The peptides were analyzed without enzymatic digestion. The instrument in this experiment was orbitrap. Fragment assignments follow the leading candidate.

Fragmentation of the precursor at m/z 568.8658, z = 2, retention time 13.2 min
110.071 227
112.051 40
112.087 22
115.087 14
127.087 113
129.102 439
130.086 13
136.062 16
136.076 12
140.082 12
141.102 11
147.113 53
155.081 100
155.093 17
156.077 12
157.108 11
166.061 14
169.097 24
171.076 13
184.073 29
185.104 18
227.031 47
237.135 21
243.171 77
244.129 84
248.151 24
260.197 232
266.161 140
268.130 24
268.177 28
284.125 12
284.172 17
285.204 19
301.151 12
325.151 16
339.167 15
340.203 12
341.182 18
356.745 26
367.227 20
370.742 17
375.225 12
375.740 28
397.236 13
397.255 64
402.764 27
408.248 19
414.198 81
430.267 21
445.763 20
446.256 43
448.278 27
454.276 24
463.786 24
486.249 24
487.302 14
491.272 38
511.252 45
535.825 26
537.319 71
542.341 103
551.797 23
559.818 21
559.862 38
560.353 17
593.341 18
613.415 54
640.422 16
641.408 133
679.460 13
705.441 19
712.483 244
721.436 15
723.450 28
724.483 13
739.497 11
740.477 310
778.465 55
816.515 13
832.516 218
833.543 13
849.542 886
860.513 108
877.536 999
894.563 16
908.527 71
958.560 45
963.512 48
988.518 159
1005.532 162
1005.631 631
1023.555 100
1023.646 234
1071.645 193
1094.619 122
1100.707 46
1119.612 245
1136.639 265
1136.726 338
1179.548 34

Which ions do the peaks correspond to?
immonium H 110.07, immonium R-NH3 112.09, y2-NH3 243.17, y2 260.20, b2-NH3 268.18, b2 285.20, b6²⁺ 370.74, y3 397.26, b7-H2O²⁺ 430.27, b4 542.34, p-H2O²⁺ 559.86, p-NH3²⁺ 560.35, a5 613.42, b5 641.41, a6 712.48, b6-NH3 723.45, b6 740.48, a7 849.54, b7-NH3 860.51, b7 877.54, b8 1005.63, p 1136.73

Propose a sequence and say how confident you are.
KRKEVVHKI
Assignment confidence: 99%
Alternatives: none close

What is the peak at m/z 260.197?
Assignment for m/z 260.197: y2, i.e. the last 2 residues (KI), charge 1+.